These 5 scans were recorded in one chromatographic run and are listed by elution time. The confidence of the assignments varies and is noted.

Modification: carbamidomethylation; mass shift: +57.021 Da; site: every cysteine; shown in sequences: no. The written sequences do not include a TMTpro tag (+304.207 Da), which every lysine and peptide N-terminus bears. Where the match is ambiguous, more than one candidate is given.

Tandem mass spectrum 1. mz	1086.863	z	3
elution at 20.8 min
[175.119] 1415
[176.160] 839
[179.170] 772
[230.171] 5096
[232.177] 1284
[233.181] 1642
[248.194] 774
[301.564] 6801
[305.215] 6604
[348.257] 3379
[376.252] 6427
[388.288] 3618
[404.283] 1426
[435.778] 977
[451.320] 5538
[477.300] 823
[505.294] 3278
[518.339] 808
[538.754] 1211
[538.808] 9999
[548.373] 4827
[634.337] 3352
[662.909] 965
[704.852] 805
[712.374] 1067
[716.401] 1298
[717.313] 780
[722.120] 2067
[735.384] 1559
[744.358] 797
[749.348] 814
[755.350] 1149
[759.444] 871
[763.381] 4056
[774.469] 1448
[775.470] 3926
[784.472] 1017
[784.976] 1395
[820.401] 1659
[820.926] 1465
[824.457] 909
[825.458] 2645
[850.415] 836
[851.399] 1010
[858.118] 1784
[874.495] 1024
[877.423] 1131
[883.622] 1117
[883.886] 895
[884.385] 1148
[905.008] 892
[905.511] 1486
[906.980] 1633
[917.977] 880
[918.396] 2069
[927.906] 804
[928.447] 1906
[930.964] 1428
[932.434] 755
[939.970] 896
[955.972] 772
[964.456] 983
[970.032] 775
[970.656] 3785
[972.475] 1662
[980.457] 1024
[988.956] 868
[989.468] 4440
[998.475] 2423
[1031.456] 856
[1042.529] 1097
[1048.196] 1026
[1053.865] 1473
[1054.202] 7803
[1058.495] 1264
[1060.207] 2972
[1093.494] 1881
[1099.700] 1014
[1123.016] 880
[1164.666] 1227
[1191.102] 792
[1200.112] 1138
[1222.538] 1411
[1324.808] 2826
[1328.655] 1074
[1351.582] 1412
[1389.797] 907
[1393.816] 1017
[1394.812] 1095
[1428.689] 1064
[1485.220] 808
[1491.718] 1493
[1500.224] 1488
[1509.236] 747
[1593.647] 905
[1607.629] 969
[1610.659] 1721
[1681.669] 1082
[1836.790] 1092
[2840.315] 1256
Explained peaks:
ion	m/z
y1 +K	451.320
y2 +K	883.622
y3 +S	970.656
y4 +E	1099.700
y6 +PQ	1324.808
y6(2+)	662.909
y8(2+) +RS(+79.97)	824.457
b1 +A	376.252
b2 +E	505.294
b3 +E	634.337
b4 +E	763.381
b5 +G	820.401
b6 +G	877.423
b7 +S	964.456
b8 +E	1093.494
b9 +E	1222.538
b10 +E	1351.582
b13 +GSD	1610.659
b14(2+) +R	883.886
y8-98(2+)	775.470
y11-98(2+)	905.008
b15-98(2+)	918.396
a1	348.257
a2	477.300
a4	735.384
precursor-98(3+)	1053.865
internal-PQESK	874.495
cleaved tag	305.215
b14(2+) iso1	884.385
y11-98(2+) iso1	905.511
precursor-98(3+) iso1	1054.202
Match: AEEEGGSEEEGSDRS(+79.97)PQESKK isolated at M+1
Chance of being right: 99%
Bond coverage: 17 of 20
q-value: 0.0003
Residues whose order the peaks leave open: G11-D13, P16-Q17

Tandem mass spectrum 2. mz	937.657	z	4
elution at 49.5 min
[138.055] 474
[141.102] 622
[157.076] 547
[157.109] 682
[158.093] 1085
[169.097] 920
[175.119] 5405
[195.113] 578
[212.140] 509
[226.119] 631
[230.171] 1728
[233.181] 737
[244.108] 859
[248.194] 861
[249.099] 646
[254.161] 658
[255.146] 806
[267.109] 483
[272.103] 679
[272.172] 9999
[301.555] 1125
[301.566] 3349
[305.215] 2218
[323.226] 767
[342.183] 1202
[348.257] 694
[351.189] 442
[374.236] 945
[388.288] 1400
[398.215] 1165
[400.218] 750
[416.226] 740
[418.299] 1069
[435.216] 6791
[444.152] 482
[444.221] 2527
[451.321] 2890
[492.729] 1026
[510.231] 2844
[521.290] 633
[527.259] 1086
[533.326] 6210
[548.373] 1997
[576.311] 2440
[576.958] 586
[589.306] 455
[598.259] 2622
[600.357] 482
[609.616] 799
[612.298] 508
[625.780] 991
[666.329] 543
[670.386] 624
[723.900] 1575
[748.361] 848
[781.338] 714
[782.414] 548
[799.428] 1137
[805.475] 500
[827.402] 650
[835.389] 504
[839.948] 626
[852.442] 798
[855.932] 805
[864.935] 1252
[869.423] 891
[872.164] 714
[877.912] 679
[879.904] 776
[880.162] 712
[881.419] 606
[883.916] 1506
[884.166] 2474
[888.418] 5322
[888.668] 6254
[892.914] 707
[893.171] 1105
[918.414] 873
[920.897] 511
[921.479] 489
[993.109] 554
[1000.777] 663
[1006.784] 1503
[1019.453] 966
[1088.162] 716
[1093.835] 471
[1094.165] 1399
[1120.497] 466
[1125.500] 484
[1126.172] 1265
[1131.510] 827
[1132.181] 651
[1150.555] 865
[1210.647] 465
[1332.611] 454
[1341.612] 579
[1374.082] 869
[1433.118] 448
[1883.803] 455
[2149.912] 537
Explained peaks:
ion	m/z
y1 +R	175.119
y2 +P	272.172
y6	781.338
b1 +L	418.299
b2 +D	533.326
b3 +H	670.386
b4 +E	799.428
b4(2+)	400.218
b12(2+)	864.935
b12(3+)	576.958
y1-18	157.109
y1-17	158.093
y2-18	254.161
y2-17	255.146
y4-98	398.215
y5-98	527.259
y6-98(2+)	342.183
y8-98	869.423
y8-98(2+)	435.216
y9-98(2+)	492.729
y11-98(2+)	625.780
b12-18(2+)	855.932
b19-98(2+)	1150.555
cleaved tag	305.215
Match: LDHELSLDRESEAGTGS(+79.97)SEHEDGEREGS(+79.97)PR isolated at M+2
Chance of being right: 20%
Lower-ranked matches: LDHELS(+79.97)LDRESEAGTGSSEHEDGEREGS(+79.97)PR isolated at M+2, 20%; LDHELSLDRESEAGTGSS(+79.97)EHEDGEREGS(+79.97)PR isolated at M+2, 15%; LDHELSLDRESEAGT(+79.97)GSSEHEDGEREGS(+79.97)PR isolated at M+2, 15%

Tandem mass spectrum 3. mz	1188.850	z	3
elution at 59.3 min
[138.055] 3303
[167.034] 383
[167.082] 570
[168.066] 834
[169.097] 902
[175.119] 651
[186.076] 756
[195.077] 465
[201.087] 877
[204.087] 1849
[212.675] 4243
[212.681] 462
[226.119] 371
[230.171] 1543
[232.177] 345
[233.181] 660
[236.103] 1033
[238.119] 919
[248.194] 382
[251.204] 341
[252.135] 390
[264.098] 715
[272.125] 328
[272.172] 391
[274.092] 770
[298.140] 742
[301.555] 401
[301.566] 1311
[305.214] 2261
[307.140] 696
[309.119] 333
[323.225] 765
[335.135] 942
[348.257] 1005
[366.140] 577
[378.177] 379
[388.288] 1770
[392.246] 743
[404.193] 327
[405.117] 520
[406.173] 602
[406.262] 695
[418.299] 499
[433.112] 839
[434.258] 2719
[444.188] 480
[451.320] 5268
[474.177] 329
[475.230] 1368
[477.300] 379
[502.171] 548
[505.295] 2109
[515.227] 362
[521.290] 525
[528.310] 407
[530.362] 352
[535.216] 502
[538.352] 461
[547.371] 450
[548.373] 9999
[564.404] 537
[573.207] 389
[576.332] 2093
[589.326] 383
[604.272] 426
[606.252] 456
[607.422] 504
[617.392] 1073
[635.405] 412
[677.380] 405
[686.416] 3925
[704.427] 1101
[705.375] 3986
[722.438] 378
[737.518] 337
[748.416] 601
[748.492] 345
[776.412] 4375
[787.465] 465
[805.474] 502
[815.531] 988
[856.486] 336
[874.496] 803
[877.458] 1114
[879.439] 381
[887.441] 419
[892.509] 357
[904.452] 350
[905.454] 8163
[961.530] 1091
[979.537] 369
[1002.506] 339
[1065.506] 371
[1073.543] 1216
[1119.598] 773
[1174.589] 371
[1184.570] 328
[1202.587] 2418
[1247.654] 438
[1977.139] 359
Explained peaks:
ion	m/z
y1 +K	451.320
y2 +P	548.373
y3 +S	635.405
y4 +S	722.438
b1 +E	434.258
b2 +A	505.295
b3 +A	576.332
b4 +E	705.375
b5 +A	776.412
b6 +E	905.454
b7 +P	1002.506
b8 +A	1073.543
b9 +E	1202.587
y2-18	530.362
y3-18	617.392
y4-18	704.427
y5-98	805.474
y6-98	892.509
y7-98	979.537
b6-18	887.441
b9-18	1184.570
a1	406.262
a2	477.300
a4	677.380
a5	748.416
a6	877.458
a9	1174.589
internal-PA	169.097
internal-AE	201.087
internal-AAE	272.125
internal-AEP	298.140
cleaved tag	305.214
Match: EAAEAEPAEPSS(+79.97)PAAEAEGAS(+79.97)ASST(+79.97)SSPK
Chance of being right: 25%
Lower-ranked matches: EAAEAEPAEPS(+79.97)S(+79.97)PAAEAEGASASST(+79.97)SSPK, 15%; EAAEAEPAEPSS(+79.97)PAAEAEGAS(+79.97)ASSTS(+79.97)SPK, 10%; EAAEAEPAEPS(+79.97)SPAAEAEGAS(+79.97)ASST(+79.97)SSPK, 10%

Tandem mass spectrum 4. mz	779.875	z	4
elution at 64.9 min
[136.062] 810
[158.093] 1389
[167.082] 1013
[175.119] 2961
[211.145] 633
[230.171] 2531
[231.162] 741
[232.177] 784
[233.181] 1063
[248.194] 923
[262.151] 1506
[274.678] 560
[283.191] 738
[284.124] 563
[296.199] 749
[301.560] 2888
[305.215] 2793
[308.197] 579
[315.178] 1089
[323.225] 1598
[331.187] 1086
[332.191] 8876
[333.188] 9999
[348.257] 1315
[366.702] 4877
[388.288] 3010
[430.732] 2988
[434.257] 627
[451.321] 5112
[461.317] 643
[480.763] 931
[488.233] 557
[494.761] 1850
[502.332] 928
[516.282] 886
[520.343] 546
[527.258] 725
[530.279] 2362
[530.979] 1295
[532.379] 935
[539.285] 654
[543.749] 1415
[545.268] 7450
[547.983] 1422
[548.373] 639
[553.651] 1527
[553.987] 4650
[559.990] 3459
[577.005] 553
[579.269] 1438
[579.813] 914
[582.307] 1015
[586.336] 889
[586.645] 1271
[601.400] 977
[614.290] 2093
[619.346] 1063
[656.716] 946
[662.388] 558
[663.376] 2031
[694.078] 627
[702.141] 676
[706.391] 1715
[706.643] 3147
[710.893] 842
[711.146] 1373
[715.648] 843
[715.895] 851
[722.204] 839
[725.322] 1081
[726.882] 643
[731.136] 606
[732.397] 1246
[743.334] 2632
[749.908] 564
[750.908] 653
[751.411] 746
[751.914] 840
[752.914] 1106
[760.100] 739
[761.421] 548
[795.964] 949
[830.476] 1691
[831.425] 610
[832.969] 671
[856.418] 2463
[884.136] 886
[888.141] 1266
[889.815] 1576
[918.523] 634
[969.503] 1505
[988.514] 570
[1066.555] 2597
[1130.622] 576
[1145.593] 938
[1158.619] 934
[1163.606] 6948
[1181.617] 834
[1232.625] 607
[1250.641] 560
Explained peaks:
ion	m/z
y1 +R	175.119
y2 +S	262.151
y3 +A	333.188
y5 +PD	545.268
b1 +R	461.317
b1(2+)	231.162
b2(2+) +S	274.678
b3 +D	663.376
b3(2+)	332.191
b6(2+) +S(+79.97)QQ	543.749
b7(2+) +A	579.269
y1-17	158.093
y3-18	315.178
y5-18	527.258
y6-98	614.290
y7-98	743.334
y8-98	856.418
y9-98	969.503
y10-98	1066.555
y11-98	1163.606
y11-98(2+)	582.307
b4-98	732.397
b4-98(2+)	366.702
b5-98(2+)	430.732
b6-98	988.514
b6-98(2+)	494.761
b7-98(2+)	530.279
b8-98	1158.619
b8-98(2+)	579.813
b9-98(2+)	795.964
internal-PL	211.145
internal-PDA	284.124
internal-PPL	308.197
internal-VK	532.379
cleaved tag	305.215
Match: RSDS(+79.97)QQAVKS(+79.97)PPLLES(+79.97)PDASR
Chance of being right: 85%
Bond coverage: 9 of 20
Residues whose order the peaks leave open: S4-Q6, V8-S16, P17-D18

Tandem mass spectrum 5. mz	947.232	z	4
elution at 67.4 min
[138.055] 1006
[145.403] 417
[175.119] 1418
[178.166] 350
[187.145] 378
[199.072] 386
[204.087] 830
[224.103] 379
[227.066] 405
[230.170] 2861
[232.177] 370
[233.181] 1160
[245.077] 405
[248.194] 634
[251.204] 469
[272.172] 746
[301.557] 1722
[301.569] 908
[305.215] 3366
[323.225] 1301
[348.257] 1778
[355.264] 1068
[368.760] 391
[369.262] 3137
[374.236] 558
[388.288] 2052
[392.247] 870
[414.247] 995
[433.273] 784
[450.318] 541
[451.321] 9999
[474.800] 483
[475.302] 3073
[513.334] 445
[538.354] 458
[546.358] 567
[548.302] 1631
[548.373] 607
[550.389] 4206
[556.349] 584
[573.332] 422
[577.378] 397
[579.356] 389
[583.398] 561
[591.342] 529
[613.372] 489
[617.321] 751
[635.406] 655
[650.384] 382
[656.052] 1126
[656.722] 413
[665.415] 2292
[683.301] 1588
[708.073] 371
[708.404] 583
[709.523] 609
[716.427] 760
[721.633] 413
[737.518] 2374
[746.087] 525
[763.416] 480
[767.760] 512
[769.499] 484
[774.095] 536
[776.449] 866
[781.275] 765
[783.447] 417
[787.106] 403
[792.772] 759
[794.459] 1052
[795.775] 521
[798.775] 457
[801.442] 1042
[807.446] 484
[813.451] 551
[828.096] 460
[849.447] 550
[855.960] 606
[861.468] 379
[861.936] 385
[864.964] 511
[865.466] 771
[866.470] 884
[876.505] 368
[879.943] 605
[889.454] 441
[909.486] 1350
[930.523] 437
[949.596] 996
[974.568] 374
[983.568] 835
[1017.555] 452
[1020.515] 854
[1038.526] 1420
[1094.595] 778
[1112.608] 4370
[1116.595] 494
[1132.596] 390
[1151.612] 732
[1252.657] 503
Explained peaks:
ion	m/z
y1 +K	451.321
y2 +V	550.389
y3 +D	665.415
y4 +E	794.459
y5 +D	909.486
y6 +E	1038.526
y7 +I	1151.612
y8 +T	1252.657
b1 +K	737.518
b1(2+)	369.262
b3 +PD	949.596
b3(2+)	475.302
b6(2+) +GVK	769.499
b6(3+)	513.334
b7(3+) +E	556.349
y4-18	776.449
y6-18	1020.515
b10-98(2+)	983.568
a1	709.523
internal-PDGVKE	930.523
cleaved tag	305.215
Match: KPDGVKES(+79.97)TES(+79.97)SNTTIEDEDVK isolated at M+1
Chance of being right: 25%
Lower-ranked matches: KPDGVKES(+79.97)TESS(+79.97)NTTIEDEDVK isolated at M+1, 20%; KPDGVKEST(+79.97)ES(+79.97)SNTTIEDEDVK isolated at M+1, 10%; KPDGVKEST(+79.97)ESS(+79.97)NTTIEDEDVK isolated at M+1, 10%

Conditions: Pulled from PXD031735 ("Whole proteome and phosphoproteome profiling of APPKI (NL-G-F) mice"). Species: Mus musculus. Peptides were generated by digestion with trypsin. These are HCD spectra acquired on Q Exactive HF.